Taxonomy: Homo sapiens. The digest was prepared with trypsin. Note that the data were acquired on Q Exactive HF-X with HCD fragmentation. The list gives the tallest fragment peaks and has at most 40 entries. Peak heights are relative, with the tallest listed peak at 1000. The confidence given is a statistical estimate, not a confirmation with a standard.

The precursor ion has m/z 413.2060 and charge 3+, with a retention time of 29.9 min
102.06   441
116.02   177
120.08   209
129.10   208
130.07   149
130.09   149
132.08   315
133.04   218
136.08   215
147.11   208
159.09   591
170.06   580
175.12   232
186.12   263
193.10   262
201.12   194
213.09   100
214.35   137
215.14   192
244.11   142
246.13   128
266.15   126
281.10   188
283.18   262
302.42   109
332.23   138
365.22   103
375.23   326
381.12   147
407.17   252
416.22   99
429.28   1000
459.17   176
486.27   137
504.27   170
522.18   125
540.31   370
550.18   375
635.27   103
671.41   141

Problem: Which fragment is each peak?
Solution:
102.06 imm E
129.10 y1-H2O
130.09 y1-NH3
133.04 imm C(cam)
136.08 imm Y
147.11 y1
159.09 imm W
215.14 y3²⁺
244.11 b2
332.23 y2
381.12 GYC(+57.02) internal
407.17 b3
416.22 y6²⁺
429.28 y3
540.31 y4-H2O
671.41 y5

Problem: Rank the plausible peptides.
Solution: WGYC(+57.02)LEPK(+57.02)K (90%)

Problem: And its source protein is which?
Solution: Coagulation factor XII (F12, P00748), residues 85 to 93.

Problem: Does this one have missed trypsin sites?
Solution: Zero missed sites.

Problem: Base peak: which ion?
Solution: The peak at m/z 429.28 is assigned to y3, which represents the last 3 residues (PKK), charge 1+.

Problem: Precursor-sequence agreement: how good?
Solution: We calculate m/z 413.2060, so the error is 0.0 ppm.